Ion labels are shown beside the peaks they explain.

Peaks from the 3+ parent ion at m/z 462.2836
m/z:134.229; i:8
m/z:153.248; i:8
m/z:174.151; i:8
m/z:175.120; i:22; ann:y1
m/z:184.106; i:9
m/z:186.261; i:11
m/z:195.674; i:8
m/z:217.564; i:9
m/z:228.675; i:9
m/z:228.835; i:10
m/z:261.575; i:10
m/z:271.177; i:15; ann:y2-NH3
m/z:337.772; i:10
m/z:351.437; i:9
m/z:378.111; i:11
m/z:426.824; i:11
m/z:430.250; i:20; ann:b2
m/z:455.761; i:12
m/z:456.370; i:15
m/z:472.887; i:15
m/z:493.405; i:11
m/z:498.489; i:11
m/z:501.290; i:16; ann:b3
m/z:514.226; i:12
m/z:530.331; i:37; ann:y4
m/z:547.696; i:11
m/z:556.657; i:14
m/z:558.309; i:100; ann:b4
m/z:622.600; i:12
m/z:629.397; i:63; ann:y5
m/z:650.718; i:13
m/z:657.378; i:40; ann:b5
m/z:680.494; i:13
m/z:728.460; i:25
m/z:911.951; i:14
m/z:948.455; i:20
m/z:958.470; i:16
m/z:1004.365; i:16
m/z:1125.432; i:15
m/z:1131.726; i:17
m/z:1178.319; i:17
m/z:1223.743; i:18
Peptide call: [TMT6plex]-EAAGVVVELIR (99%)
PTMs: a TMT 6/10/11-plex tag on the N-terminus; Formula: C59[13C]4H110N15[15N]O18; Calculated monoisotopic mass: 1383.8289 Da; Precursor mass error: +0.1 ppm; Intensity explained: 42%; Bonds covered: 7 of 10; From protein: RuvB-like helicase (MGAL_10B093938, A0A8B6CPS6); Measured neutral mass: 1383.829 Da; Order taken from the database: E1-A2, E8-I10

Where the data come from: The biological source of the sample is Mytilus galloprovincialis. Sample conditions: run type: fraction series; material: gills; mixed conditions: control, solvent control (acetone) and TDCPP 10 µg/L at 7 and 28 days; extract: high pH reversed-phase peptide fraction; fraction: fraction 4. Proteolysis: trypsin. Measured on LTQ Orbitrap Elite.